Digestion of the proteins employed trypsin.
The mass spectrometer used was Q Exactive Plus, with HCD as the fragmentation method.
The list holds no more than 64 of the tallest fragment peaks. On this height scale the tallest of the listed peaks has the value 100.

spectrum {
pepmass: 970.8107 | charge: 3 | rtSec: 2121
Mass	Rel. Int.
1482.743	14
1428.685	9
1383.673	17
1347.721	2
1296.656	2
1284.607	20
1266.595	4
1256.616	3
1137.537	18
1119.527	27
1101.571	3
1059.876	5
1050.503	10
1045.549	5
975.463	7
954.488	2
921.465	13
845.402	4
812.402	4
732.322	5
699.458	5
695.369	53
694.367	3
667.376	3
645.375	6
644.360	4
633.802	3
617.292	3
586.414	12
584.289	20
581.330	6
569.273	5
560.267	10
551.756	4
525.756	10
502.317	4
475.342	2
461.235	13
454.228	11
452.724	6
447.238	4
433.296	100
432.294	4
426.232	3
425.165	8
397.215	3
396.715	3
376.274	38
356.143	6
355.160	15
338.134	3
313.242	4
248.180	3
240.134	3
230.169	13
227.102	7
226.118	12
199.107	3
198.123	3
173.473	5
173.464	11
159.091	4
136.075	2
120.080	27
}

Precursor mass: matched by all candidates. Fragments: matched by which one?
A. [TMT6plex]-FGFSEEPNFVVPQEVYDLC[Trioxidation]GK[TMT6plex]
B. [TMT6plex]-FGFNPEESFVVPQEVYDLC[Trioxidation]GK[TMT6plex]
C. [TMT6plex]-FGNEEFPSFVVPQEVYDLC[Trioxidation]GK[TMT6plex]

Candidate B. Match counts for b and y ions: 11 for A, 14 for B and 11 for C.

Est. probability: 90%
Fragment assignments: imm F = 120.080, imm Y = 136.075, internal-PQ-CO = 198.123, internal-PE-CO = 199.107, internal-PQ = 226.118, internal-PE = 227.102, cleaved tag = 230.169, internal-PEE-H2O = 338.134, internal-PQE = 355.160, internal-PEE = 356.143, y1 = 376.274, y2 = 433.296, internal-VPQE = 454.228, b3 = 581.330, y3 = 584.289, internal-PQEVY = 617.292, a4 = 667.376, b4 = 695.369, internal-PQEVYD = 732.322, y5 = 812.402, y20+++ = 845.402, b6 = 921.465, y6 = 975.463, b7 = 1050.503, b8-H2O = 1119.527, b8 = 1137.537, a9 = 1256.616, b9-H2O = 1266.595, b9 = 1284.607, b10 = 1383.673, y10 = 1428.685, b11 = 1482.743